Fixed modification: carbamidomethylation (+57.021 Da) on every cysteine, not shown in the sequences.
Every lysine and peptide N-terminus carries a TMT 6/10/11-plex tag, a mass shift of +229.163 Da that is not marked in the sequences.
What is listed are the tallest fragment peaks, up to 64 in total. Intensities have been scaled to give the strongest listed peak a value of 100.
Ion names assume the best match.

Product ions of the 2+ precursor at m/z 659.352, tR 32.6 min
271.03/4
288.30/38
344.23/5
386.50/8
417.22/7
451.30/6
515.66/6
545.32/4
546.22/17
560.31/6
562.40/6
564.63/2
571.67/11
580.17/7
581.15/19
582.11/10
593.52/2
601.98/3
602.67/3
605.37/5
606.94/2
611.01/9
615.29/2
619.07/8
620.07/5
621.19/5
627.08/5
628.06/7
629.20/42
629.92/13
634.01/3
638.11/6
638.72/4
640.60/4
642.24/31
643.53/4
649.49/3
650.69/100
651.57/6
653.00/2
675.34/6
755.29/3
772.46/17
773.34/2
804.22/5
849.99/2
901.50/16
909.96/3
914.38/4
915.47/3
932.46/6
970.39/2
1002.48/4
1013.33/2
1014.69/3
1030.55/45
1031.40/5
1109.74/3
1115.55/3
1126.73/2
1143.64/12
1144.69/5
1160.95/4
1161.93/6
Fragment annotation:
288.30  y2
417.22  y3
546.22  y4
675.34  y5
932.46  y7
643.53  b3
772.46  b4
901.50  b5
1030.55  b6
1143.64  b7
914.38  y7-H2O
650.69  precursor-H2O(2+)
773.34  b4 M+1
1031.40  b6 M+1
1144.69  b7 M+1
Likeliest peptide: RQEEEELR - 99%
PTMs: only the fixed ones; Chemical formula: C51[13C]4H93N16[15N]O20; Monoisotopic mass: 1316.6887 Da; Matched intensity: 48%; Bond coverage: 6 of 7; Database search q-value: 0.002; Protein match: Ubiquitin-like domain-containing protein (PAPYR_2229, A0ABQ8US81); Location: 63-70; Protein's organism: Paratrimastix pyriformis; Residues the ladder does not order: Q2-E3

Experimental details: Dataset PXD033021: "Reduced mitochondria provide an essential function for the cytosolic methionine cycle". Sample source (organism): Paratrimastix pyriformis. Sample details: material: cells; tmt channels: differential centrifugation subcellular fractions (LOPIT). The proteins had been digested by trypsin. Acquired on Orbitrap Fusion with CID. The fragment scans are low resolution (about ±0.5 m/z).